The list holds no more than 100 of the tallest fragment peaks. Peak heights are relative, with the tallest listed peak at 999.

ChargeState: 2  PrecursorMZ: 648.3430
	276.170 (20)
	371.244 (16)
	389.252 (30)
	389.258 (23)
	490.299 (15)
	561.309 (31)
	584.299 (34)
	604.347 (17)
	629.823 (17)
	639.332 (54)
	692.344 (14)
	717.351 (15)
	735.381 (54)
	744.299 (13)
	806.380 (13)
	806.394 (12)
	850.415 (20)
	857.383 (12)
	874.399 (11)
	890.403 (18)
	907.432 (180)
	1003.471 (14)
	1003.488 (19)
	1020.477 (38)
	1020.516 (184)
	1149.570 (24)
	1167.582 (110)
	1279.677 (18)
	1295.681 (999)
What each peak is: {"y3 +NKK": 389.252, "y4 +T": 490.299, "y5 +N": 604.347, "y6 +M": 735.381, "y7 +D": 850.415, "y9 +LG": 1020.516, "y10 +F": 1167.582, "y10++": 584.299, "b2 +KF": 276.170, "b3 +L": 389.258, "b5 +GD": 561.309, "b6 +M": 692.344, "b7 +N": 806.380, "b8 +T": 907.432, "b10 +NK": 1149.570, "y9-NH3": 1003.488, "b3-H2O": 371.244, "b8-NH3": 890.403, "b9-H2O": 1003.471, "precursor-H2O++": 639.332, "precursor": 1295.681}
Plausible peptides:
- KFLGDMNTNKK, 99%
Elemental formula: C56H94N16O17S
Monoisotopic mass: 1294.6704 Da
Intensity explained: 93%
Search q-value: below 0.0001
Observed mass: 1294.671 Da

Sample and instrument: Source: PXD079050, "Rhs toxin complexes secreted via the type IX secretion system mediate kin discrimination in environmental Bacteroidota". The specimen is from Chryseobacterium nematophagum. The sample: material: culture supernatant (secreted proteins); genotype: wild type; time: overnight culture; extract: TCA precipitation. The proteins underwent trypsin digestion. Instrument used: timsTOF HT.